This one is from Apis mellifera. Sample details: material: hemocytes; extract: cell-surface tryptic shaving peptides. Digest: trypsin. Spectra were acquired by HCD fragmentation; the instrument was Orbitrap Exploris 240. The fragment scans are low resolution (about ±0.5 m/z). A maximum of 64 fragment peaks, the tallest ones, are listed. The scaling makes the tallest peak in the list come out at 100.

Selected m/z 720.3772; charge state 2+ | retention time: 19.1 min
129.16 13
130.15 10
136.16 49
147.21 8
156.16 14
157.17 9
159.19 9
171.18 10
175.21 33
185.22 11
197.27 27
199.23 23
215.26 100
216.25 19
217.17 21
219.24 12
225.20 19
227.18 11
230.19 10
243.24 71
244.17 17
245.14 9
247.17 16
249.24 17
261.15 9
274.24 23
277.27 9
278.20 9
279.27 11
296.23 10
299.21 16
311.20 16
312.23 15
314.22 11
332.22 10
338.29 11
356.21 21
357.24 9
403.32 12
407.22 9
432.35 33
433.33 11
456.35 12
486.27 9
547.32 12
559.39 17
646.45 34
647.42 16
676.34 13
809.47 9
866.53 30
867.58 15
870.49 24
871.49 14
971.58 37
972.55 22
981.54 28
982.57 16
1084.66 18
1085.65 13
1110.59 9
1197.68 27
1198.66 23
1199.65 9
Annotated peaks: 175.21 -> y(1), 215.26 -> a(2), 225.20 -> b(2)-18, 243.24 -> b(2), 274.24 -> y(2), 338.29 -> b(3)-18, 356.21 -> b(3), 432.35 -> y(4), 433.33 -> y(4) isotope, 486.27 -> y(9)^2, 547.32 -> y(5), 676.34 -> y(6), 870.49 -> y(8), 871.49 -> y(8) isotope, 971.58 -> y(9), 972.55 -> y(9) isotope, 1084.66 -> y(10), 1085.65 -> y(10) isotope, 1197.68 -> y(11), 1198.66 -> y(11) isotope
Top hit: ELLLTGHEDGTVR
Confidence: very high
Runners-up: nothing close
Theoretical neutral mass: 1438.7416 Da
Cleavages seen: 9 of 12
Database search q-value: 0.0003
Measured neutral mass: 1438.740 Da
Order taken from the database: E1-L2, G6-H7, G10-T11